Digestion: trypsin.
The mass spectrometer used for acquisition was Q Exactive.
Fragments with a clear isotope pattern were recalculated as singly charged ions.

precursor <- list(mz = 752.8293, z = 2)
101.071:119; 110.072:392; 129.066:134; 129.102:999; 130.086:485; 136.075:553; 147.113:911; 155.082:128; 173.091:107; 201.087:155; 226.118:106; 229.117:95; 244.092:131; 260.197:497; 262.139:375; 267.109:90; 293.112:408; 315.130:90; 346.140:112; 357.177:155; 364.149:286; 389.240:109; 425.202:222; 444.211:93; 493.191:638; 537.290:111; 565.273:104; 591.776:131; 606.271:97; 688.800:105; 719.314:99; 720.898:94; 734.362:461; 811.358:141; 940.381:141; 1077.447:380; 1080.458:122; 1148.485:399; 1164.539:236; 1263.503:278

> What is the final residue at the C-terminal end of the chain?
K, lysine.

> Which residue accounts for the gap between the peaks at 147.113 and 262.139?
The gap is 115.026, which matches aspartate (D), residue mass 115.027.

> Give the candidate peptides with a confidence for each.
GALDAHEQEEYDK (near certain, 99%)

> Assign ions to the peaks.
ion	m/z
a2	101.071
imm. H	110.072
b2	129.066
y1-H2O	129.102
y1-NH3	130.086
imm. Y	136.075
y1	147.113
int(LD)	229.117
y2	262.139
int(HE)	267.109
int(EY)	293.112
b4	357.177
y3	425.202
b6	565.273
y11++	688.800
y7	940.381
y8	1077.447
b10	1080.458
y9	1148.485
y10	1263.503

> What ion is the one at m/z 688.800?
For m/z 688.800, the assignment is y11++: the last 11 residues (LDAHEQEEYDK), charge 2+.